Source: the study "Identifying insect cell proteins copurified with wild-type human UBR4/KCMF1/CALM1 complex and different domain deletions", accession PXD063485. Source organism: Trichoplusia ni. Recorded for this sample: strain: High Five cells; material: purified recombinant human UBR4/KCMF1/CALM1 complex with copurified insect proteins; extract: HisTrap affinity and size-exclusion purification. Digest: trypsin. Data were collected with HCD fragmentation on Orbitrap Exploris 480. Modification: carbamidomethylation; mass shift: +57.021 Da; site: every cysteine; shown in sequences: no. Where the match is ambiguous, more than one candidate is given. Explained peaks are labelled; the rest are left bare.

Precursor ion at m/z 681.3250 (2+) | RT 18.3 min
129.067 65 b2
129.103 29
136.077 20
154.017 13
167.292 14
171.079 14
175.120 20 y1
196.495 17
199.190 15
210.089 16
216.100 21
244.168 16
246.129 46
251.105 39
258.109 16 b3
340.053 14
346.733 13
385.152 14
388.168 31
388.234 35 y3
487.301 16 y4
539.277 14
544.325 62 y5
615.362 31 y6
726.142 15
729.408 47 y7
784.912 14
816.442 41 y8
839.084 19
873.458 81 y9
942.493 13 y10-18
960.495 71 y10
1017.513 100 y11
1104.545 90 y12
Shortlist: {"GAESGSGSNAGVNVR": "99%"}
Modifications: none
Theoretical neutral mass: 1360.6331 Da
Precursor error: +1.7 ppm
Cleavages seen: 12 of 14
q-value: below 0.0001
From protein: T-complex protein 1 subunit delta (LOC113497142, A0A7E5VVN0)
Precursor neutral mass: 1360.635 Da
Order not fixed by the main ion series: G1-A2, N13-V14